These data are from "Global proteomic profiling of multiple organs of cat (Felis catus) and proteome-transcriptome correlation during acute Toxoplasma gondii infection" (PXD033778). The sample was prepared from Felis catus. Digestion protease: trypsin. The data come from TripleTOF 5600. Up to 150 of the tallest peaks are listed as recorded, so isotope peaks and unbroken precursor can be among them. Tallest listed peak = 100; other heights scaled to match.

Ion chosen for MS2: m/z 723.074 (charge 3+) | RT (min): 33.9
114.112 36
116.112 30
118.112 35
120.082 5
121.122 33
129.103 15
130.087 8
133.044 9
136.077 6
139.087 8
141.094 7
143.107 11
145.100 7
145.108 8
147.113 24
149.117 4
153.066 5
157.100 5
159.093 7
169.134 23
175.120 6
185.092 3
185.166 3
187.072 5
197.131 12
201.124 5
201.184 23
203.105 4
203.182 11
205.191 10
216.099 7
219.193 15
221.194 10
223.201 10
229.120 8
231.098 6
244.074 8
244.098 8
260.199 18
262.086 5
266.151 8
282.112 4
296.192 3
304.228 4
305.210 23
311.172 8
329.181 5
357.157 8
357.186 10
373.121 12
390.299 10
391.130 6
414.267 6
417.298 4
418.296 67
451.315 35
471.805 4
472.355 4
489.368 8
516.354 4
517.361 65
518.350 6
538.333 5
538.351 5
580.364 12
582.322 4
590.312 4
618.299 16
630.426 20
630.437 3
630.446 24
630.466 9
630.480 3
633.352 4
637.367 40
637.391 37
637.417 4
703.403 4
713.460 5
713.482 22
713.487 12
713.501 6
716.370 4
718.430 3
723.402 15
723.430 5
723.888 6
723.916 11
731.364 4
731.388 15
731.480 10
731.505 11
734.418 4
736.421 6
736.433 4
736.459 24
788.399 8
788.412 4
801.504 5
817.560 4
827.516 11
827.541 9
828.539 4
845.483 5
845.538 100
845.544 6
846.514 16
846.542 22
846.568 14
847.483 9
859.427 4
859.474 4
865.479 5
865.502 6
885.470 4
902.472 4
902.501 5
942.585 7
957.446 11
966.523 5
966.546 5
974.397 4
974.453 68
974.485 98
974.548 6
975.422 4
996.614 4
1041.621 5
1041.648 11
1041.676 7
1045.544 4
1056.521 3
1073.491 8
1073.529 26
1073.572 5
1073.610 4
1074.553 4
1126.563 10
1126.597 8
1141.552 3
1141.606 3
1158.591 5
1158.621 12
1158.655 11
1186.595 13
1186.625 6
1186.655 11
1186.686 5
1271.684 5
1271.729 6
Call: (+304.21)-IVLTNPVC(+57.02)TEVGEK(+304.21), 0.99
Modified residues: an iTRAQ 8-plex tag on the N-terminus, carbamidomethylation on C8 and an iTRAQ 8-plex tag on K14 | Explained intensity: 39% | Backbone bonds with an ion: 13 of 13 | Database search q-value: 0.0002 | Protein: protein-synthesizing GTPase (EIF2S3, A0ABI7Y8D6) | Protein positions: 427-440
Peak identities: y1 +K(+304.21) = 451.315, y2 +E = 580.364, y3 +G = 637.391, y4 +V = 736.459, y5 +E = 865.502, y6 +T = 966.546, y7 +C(+57.02) = 1126.563, b1 +(+304.21)-I = 418.296, b2 +V = 517.361, b3 +L = 630.446, b4 +T = 731.505, b5 +N = 845.538, b6 +P = 942.585, b7 +V = 1041.648, y4-H2O = 718.430, y5-H2O = 847.483, b4-H2O = 713.487, b5-H2O = 827.541, a1 = 390.299, a2 = 489.368, int(NPV) = 311.172, int(LTN) = 329.181, int(PVC(+57.02)) = 357.157, int(C(+57.02)TE) = 391.130, imm C(cam) = 133.044, cleaved tag = 305.210, reporter = 114.112, reporter = 116.112, reporter = 118.112, reporter = 121.122, b5-H2O isotope = 828.539, b5 isotope = 846.542